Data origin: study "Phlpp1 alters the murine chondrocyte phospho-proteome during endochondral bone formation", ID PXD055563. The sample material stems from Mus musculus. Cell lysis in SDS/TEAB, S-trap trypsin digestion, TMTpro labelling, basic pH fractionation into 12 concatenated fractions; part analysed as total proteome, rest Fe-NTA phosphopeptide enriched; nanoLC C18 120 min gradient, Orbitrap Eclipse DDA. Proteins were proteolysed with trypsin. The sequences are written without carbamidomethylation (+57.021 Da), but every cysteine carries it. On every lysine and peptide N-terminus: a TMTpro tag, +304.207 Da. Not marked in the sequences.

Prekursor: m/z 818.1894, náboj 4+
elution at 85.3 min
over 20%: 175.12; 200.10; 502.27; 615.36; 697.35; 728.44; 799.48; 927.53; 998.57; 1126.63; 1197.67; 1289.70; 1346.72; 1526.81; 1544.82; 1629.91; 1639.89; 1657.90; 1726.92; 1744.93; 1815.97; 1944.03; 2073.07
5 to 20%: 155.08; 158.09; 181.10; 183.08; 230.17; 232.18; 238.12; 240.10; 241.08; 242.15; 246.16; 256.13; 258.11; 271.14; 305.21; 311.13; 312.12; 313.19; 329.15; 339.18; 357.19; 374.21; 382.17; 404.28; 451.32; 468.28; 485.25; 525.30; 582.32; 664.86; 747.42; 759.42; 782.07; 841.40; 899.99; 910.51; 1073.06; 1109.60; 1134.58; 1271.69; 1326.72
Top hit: YGGDGSKGP(ox)TISAQEAQAQAILQQAR
Confidence: less likely, 30%
Measured neutral mass: 3268.728 Da
Fragment ions: 158.09: y1-NH3 | 175.12: y1 | 200.10: AQ internal | 240.10: QE-H2O internal | 242.15: LQ internal | 246.16: y2 | 258.11: QE internal | 271.14: AQA internal | 305.21: tag ion | 311.13: AQE-H2O internal | 313.19: QAI internal | 329.15: AQE internal | 357.19: y3-NH3 | 374.21: y3 | 468.28: b1 | 485.25: y4-NH3 | 502.27: y4 | 525.30: b2 | 582.32: b3 | 615.36: y5 | 697.35: b4 | 728.44: y6 | 799.48: y7 | 841.40: b6 | 910.51: y8-NH3 | 927.53: y8 | 998.57: y9 | 1109.60: y10-NH3 | 1126.63: y10 | 1197.67: y11 | 1326.72: y12 | 1526.81: b10-H2O | 1544.82: b10 | 1629.91: a11 | 1639.89: b11-H2O | 1657.90: b11 | 1726.92: b12-H2O | 1744.93: b12 | 1815.97: b13 | 1944.03: b14 | 2073.07: b15